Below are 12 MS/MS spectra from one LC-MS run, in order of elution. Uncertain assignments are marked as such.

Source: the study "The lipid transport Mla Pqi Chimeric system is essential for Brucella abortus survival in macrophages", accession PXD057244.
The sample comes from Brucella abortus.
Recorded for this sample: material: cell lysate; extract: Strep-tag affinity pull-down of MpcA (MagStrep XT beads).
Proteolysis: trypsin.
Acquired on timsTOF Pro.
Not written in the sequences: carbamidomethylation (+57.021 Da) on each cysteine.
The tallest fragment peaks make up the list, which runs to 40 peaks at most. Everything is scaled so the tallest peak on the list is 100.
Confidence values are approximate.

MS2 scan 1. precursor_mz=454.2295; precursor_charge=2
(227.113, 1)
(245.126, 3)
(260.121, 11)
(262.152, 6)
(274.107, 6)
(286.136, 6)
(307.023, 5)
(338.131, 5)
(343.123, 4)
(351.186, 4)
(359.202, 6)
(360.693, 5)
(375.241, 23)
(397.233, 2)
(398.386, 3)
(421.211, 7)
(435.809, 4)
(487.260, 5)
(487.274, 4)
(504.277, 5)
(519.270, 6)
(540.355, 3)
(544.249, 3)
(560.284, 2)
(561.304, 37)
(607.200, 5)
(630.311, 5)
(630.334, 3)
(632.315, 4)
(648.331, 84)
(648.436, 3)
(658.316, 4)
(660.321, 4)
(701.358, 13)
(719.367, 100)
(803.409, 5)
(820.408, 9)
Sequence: STWLSGEK
Posterior probability: 0.85
Protein: NagA, N-acetylglucosamine-6-phosphate deacetylase (nagA, Q579D0)
Labelled peaks: 719.367 = y6; 820.408 = y7 +T; 632.315 = b6; 701.358 = y6-18; 351.186 = y6-18^2; 803.409 = y7-17

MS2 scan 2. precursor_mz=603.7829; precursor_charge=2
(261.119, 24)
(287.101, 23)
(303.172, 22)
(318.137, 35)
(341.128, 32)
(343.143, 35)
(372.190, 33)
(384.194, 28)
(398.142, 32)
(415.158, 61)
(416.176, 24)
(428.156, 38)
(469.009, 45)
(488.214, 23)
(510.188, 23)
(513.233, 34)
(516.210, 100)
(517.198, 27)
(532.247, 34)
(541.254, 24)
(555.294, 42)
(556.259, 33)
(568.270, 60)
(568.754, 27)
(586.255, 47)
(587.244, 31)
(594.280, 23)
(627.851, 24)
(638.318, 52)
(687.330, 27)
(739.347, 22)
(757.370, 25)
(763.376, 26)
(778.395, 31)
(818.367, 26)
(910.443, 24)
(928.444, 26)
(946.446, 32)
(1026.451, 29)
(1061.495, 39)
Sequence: APTTTTTTGGGNQ
Posterior probability: 0.60
Labelled peaks: 261.119 = y2 +NQ; 318.137 = y3 +G; 946.446 = b11; 415.158 = y5-17; 516.210 = y6-17; 818.367 = y9-18; 757.370 = b8-18; 928.444 = b11-18

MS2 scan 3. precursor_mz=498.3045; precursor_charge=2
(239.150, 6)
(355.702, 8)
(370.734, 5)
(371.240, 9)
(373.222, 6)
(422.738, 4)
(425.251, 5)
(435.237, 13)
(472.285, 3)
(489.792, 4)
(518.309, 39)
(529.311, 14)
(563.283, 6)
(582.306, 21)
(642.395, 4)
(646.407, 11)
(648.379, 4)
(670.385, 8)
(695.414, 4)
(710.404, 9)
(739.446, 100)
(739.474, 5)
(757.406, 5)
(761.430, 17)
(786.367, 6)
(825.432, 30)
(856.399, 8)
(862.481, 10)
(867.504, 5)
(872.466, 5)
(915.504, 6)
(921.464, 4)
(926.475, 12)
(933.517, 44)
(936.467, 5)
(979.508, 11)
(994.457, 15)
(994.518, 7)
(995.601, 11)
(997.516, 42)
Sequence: KQPLGVTPR
Posterior probability: 0.99
Protein: Penicillin-binding protein 1A (BruAb1_0926, Q57DJ4)
Labelled peaks: 373.222 = y3 +TPR; 472.285 = y4 +V; 529.311 = y5 +G; 642.395 = y6 +L; 739.446 = y7 +P; 867.504 = y8 +Q; 425.251 = y8-18^2; 239.150 = b2-18; 489.792 = precursor-17^2; 995.601 = precursor
Likely also present: ATDKFIM(+15.99)R (2+), giving 435.237 = y3; 563.283 = b5; 582.306 = y4; 710.404 = y5; 825.432 = y6; 926.475 = y7

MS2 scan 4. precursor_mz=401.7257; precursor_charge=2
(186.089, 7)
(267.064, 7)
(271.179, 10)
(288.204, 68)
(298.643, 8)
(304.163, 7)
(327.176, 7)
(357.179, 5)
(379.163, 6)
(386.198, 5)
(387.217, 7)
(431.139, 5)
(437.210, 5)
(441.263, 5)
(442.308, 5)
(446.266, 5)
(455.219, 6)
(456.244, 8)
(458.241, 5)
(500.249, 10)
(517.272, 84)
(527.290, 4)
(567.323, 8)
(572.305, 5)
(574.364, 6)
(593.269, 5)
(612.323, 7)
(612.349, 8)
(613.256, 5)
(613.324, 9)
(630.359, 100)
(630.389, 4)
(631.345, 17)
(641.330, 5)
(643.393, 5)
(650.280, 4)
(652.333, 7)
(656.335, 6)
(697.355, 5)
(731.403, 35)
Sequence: ATLNDLR
Posterior probability: 0.95
Protein: Riboflavin biosynthesis protein RibD (ribD, Q57DY3)
Labelled peaks: 288.204 = y2 +LR; 517.272 = y4 +ND; 630.359 = y5 +L; 731.403 = y6 +T; 271.179 = y2-17; 386.198 = y3-17; 500.249 = y4-17; 612.349 = y5-18; 613.324 = y5-17; 456.244 = int(LNDL)

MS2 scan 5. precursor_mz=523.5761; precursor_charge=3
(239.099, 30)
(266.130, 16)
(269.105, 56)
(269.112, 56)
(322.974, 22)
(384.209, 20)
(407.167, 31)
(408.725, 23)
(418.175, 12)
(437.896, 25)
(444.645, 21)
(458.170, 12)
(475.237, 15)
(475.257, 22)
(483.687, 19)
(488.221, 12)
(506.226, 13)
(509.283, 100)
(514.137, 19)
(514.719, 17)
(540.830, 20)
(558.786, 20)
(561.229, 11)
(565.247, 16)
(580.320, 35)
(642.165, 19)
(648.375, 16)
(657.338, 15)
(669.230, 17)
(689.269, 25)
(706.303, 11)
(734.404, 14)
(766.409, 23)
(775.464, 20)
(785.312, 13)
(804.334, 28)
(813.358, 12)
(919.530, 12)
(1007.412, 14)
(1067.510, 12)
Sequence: MHFASDNWAGAHPK
Posterior probability: 0.90
Protein: L-threonine aldolase (BruAb2_0052, Q57A31)
Labelled peaks: 509.283 = y5; 580.320 = y6 +A; 269.105 = b2 +MH; 689.269 = b6; 785.312 = b7-18

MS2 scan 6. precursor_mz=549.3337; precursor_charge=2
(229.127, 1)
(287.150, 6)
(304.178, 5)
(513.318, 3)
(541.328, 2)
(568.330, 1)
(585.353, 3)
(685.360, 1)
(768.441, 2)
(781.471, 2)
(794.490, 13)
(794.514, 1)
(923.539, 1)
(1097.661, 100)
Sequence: FRPLAPVAAR
Posterior probability: 0.90
Protein: Hypothetical membrane protein (BruAb1_1197, Q57CU9)
Labelled peaks: 513.318 = y5; 794.490 = y8 +PLA; 304.178 = b2 +FR; 585.353 = b5 +PLA; 781.471 = b7 +PV; 923.539 = b9 +AA; 229.127 = y2-17; 287.150 = b2-17; 568.330 = b5-17; 1097.661 = precursor

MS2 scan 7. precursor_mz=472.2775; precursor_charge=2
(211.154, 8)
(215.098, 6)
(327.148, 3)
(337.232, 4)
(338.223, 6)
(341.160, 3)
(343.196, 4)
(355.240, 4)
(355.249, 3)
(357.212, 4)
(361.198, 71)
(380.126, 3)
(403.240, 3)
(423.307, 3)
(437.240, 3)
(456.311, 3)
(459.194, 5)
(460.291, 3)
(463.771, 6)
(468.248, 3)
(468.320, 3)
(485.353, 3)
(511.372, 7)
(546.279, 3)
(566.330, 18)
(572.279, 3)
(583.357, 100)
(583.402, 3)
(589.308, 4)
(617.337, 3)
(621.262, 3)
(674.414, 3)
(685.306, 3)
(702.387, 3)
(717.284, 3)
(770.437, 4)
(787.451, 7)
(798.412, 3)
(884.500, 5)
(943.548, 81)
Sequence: RVVIDWR
Posterior probability: 0.95
Protein: DNA-directed RNA polymerase subunit beta' (rpoC, Q57CP9)
Labelled peaks: 361.198 = y2 +WR; 589.308 = y4 +ID; 787.451 = y6 +VV; 355.249 = b3 +RVV; 468.320 = b4 +I; 583.357 = b5 +D; 459.194 = y3-17; 572.279 = y4-17; 337.232 = b3-18; 338.223 = b3-17; 566.330 = b5-17; 463.771 = precursor-17^2; 943.548 = precursor

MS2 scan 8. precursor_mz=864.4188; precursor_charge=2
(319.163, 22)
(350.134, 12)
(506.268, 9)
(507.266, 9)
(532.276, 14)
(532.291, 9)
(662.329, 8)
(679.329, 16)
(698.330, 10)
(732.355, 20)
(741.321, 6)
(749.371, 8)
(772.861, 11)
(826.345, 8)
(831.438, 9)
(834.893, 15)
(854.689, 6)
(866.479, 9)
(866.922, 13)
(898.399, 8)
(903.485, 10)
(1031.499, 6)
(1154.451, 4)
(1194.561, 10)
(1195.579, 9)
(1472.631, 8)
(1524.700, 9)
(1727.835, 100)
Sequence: AIADYYEAVAEGRDGK
Posterior probability: 0.99
Protein: Aspartyl/glutamyl-tRNA(Asn/Gln) amidotransferase subunit B (gatB, Q57DK8)
Labelled peaks: 319.163 = y3 +DGK; 532.291 = y5 +GR; 732.355 = y7 +AE; 831.438 = y8 +V; 1031.499 = y10 +EA; 1194.561 = y11 +Y; 679.329 = y12^2 +Y; 1524.700 = b14; 1727.835 = precursor; 350.134 = int(ADY)

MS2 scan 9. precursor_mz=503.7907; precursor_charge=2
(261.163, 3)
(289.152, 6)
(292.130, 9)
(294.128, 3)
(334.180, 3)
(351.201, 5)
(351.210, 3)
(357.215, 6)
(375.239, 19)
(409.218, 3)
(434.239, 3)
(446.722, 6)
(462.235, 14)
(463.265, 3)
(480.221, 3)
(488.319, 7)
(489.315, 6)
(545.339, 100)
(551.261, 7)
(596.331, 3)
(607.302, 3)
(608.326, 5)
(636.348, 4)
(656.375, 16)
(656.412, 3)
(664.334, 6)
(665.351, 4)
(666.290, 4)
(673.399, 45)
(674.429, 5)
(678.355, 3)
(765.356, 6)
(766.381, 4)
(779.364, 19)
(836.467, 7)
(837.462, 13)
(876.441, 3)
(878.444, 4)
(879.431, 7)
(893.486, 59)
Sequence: LGYQGLSLR
Posterior probability: 0.99
Protein: Chitooligosaccharide deacetylase (BruAb1_0346, Q57F38)
Labelled peaks: 375.239 = y3 +SLR; 488.319 = y4 +L; 545.339 = y5 +G; 673.399 = y6 +Q; 836.467 = y7 +Y; 893.486 = y8 +G; 334.180 = b3 +LGY; 462.235 = b4 +Q; 656.375 = y6-17; 434.239 = a4; 292.130 = int(YQ)

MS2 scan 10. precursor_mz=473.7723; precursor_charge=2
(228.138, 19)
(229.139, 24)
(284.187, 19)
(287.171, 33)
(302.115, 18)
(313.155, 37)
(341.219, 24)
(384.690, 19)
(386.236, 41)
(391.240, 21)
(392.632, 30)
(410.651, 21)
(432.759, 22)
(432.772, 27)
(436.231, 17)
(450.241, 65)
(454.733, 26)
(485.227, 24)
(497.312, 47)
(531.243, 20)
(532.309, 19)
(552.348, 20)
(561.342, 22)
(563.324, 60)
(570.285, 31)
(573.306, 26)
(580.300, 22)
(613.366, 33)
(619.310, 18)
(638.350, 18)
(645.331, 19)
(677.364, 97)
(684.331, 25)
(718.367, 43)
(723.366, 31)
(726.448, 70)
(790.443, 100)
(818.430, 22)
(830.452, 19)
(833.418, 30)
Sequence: GVLNLVM(+15.99)GK
Posterior probability: 0.99
Protein: Aldehyde dehydrogenase family protein (BruAb1_0205, Q57FH0)
Labelled peaks: 450.241 = y4; 563.324 = y5 +L; 677.364 = y6 +N; 790.443 = y7 +L; 497.312 = b5; 287.171 = y3-64; 613.366 = y6-64; 726.448 = y7-64; 341.219 = int(LNL)

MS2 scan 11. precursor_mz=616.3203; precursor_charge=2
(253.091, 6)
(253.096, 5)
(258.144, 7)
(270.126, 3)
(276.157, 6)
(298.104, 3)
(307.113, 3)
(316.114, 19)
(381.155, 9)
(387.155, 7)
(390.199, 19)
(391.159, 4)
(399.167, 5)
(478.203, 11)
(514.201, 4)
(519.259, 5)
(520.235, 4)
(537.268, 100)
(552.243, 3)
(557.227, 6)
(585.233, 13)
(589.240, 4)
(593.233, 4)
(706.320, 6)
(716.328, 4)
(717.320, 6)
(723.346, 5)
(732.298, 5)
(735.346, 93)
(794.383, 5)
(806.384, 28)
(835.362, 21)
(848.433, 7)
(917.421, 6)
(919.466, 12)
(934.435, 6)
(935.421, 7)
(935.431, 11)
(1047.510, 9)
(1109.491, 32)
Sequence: ALIVELDGMDR
Posterior probability: 0.90
Protein: Valine--tRNA ligase (valS, Q57DG5)
Labelled peaks: 478.203 = y4; 593.233 = y5 +D; 706.320 = y6 +L; 835.362 = y7 +E; 934.435 = y8 +V; 1047.510 = y9 +I

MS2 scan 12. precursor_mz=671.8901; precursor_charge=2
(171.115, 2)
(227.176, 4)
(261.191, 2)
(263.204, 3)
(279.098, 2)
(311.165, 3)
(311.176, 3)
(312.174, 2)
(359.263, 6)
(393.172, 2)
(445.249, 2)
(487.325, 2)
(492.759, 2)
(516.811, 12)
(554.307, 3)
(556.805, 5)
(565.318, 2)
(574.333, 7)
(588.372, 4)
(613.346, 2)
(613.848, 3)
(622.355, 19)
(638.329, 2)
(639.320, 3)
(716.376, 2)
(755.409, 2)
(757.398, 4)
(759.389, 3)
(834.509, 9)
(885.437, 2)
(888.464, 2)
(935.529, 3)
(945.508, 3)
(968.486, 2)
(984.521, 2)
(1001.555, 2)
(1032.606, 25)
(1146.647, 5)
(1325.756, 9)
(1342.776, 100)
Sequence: VPNPTFVTQVLK
Posterior probability: 0.99
Protein: Hypothetical lipoprotein (BruAb1_1361, Q57CE2)
Labelled peaks: 359.263 = y3 +VLK; 487.325 = y4 +Q; 588.372 = y5 +T; 834.509 = y7 +FV; 1032.606 = y9 +PT; 516.811 = y9^2; 1146.647 = y10 +N; 622.355 = y11^2 +P; 311.176 = b3 +VPN; 755.409 = b7; 984.521 = b9 +TQ; 565.318 = y10-17^2; 613.346 = y11-18^2; 613.848 = y11-17^2; 638.329 = b6-18; 639.320 = b6-17; 1342.776 = precursor